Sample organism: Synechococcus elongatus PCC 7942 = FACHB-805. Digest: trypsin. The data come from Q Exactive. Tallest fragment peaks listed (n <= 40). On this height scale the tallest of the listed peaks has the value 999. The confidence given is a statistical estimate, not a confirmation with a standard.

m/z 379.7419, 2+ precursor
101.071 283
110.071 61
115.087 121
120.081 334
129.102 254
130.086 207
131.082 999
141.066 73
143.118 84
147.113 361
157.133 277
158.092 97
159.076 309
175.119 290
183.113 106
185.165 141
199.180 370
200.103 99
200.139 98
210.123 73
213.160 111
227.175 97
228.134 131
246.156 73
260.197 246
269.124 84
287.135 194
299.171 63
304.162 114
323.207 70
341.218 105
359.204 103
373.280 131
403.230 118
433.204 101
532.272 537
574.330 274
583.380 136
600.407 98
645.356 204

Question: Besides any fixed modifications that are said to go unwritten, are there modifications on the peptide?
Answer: Nope.

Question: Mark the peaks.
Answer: y1 +K (147.11), y2 +L (260.20), y3 +L (373.28), y5 +QV (600.41), b2 +SA (159.08), b3 +Q (287.14), y1-H2O (129.10), y1-NH3 (130.09), y5-NH3 (583.38), b2-H2O (141.07), b3-H2O (269.12), a2 (131.08), internal AQV (299.17), internal QVL (341.22), immonium Q (101.07)

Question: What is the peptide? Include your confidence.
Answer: SAQVLLK (near certain)

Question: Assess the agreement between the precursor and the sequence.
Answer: The mass error is -0.7 ppm, as the calculated m/z is 379.7422.

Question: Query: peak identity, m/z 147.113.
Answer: m/z 147.113 is labelled y1, which refers to the last residue (K), charge 1+.

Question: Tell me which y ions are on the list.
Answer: y1, y2, y3 and y5.